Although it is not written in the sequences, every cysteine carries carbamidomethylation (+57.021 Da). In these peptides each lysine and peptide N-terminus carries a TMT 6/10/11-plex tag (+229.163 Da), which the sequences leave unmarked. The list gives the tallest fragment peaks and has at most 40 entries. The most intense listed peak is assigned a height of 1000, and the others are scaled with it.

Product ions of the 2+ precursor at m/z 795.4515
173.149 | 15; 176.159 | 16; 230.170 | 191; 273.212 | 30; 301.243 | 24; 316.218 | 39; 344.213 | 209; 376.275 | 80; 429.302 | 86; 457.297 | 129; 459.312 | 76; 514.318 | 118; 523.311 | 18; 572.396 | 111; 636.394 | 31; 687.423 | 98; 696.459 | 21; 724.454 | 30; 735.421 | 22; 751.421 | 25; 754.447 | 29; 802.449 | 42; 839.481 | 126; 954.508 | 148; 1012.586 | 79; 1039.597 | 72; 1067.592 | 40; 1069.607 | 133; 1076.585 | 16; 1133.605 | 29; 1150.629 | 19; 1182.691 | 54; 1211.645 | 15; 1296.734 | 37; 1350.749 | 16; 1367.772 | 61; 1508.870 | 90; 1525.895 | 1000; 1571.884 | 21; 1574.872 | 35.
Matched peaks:
| m/z | ion |
|---|---|
| 344.213 | b1 |
| 230.170 | tag ion |
| 954.508 | b7 |
| 1069.607 | y8-64 |
| 457.297 | b2 |
| 839.481 | b6 |
| 514.318 | b3 |
| 572.396 | y3-64 |
| 687.423 | y4-64 |
| 429.302 | a2 |
| 376.275 | y1 |
| 1012.586 | y7-64 |
| 459.312 | y2-64 |
| 1039.597 | a8 |
| 1182.691 | y9-64 |
| 802.449 | y5-64 |
| 1067.592 | b8 |
| 316.218 | a1 |
| 636.394 | y3 |
| 724.454 | b5 |
| 1133.605 | y8 |
| 751.421 | y4 |
| 696.459 | a5 |
| 1150.629 | b9-64 |
| 523.311 | y2 |
| 1076.585 | y7 |
Likeliest peptide: NLGPLDDIM(ox)K
How sure: 99%
Modifications: oxidation on M9; Chemical formula: C64[13C]8H122N14[15N]2O21S; Calculated mass: 1588.8900 Da; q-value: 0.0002; Measured neutral mass: 1588.888 Da

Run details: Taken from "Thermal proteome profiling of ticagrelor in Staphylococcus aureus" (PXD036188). Biological source: Staphylococcus aureus. The sample: tmt mix: ticagrelor doses and temperatures (2D thermal proteome profiling). The digesting enzyme was trypsin. MS/MS acquired on Q Exactive.